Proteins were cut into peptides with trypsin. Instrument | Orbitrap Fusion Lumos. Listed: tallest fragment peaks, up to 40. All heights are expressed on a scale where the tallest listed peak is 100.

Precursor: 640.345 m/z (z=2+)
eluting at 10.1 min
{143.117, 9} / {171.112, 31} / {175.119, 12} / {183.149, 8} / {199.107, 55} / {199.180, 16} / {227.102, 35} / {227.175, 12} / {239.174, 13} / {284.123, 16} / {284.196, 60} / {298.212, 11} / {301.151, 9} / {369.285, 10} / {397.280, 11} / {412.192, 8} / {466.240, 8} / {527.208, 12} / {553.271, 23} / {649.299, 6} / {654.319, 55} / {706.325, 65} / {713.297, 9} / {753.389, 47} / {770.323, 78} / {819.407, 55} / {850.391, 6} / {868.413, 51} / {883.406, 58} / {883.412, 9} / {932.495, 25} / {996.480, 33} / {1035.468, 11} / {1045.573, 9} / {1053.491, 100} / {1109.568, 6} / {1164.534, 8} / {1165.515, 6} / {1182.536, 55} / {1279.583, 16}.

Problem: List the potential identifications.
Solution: VALLIGNM[+15.9949]NYR, 0.99

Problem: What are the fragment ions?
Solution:
143.117 → a2
171.112 → b2
175.119 → y1
284.196 → b3
298.212 → ALL internal
369.285 → a4
397.280 → b4
649.299 → y5-CH4SO
706.325 → y6-CH4SO
713.297 → y5
770.323 → y6
819.407 → y7-CH4SO
883.412 → y7
932.495 → y8-CH4SO
996.480 → y8
1045.573 → y9-CH4SO
1109.568 → y9

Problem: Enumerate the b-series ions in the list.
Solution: b2, b3 and b4.

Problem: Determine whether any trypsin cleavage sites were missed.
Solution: Missed sites: 0.

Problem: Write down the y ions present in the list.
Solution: y1, y5, y6, y7, y8 and y9.

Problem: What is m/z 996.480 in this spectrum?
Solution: It is y8 at m/z 996.480: the last 8 residues (LIGNMNYR), charge 1+.